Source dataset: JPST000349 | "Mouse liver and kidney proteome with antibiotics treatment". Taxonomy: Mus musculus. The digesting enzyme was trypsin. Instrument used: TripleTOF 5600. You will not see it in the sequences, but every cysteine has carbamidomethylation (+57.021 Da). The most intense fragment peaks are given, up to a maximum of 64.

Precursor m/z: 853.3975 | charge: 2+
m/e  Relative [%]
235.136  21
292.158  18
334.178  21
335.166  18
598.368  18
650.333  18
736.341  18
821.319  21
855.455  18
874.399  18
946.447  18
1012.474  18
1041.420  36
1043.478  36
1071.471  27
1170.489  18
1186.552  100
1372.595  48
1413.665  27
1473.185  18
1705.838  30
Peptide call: AYVWDTDQEYLFR
P(correct): 0.90
Elemental formula: C80H108N18O24
Precursor error: +1.2 ppm
Bonds covered: 3 of 12
Source protein: Collectrin (Cltrn, Q9ESG4)
Measured neutral mass: 1704.780 Da
Peaks accounted for:
334.178,b3
736.341,b6
1186.552,y9
1372.595,y10